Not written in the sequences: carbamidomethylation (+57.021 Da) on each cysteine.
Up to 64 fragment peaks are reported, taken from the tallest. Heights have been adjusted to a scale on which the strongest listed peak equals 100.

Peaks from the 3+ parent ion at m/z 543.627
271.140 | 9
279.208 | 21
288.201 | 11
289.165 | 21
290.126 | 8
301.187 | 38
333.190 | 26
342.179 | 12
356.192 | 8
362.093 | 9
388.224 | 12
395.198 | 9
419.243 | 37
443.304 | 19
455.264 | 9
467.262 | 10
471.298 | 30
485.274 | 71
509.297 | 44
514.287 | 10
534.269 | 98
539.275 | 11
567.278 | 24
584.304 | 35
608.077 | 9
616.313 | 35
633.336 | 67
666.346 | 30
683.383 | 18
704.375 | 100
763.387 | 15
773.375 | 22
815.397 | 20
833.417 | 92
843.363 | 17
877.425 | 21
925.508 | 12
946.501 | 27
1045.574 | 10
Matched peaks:
| m/z | ion |
|---|---|
| 271.140 | b3 |
| 288.201 | y2 |
| 342.179 | b4 |
| 356.192 | int. GNAL |
| 419.243 | y3 |
| 455.264 | b5 |
| 514.287 | y9-H2O++ |
| 534.269 | y4 |
| 567.278 | b6-NH3 |
| 584.304 | b6 |
| 616.313 | y5-NH3 |
| 633.336 | y5 |
| 666.346 | b7-NH3 |
| 683.383 | b7 |
| 704.375 | y6 |
| 815.397 | y7-H2O |
| 833.417 | y7 |
| 925.508 | b9 |
| 946.501 | y8 |
| 1045.574 | y9 |
Interpretation: VGNALEVIEAVDMLR
Posterior probability: 0.99
Share of listed intensity explained: 62%
Bonds covered: 11 of 14
Taxon: Myxococcus xanthus

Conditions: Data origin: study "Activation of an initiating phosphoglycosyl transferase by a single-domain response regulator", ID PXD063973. Sample organism: Myxococcus xanthus DK 1622. Experimental condition: strain: DK1622 background; material: cells. Proteins were proteolysed with trypsin. Note that the data were acquired on Orbitrap Exploris 480 with HCD fragmentation.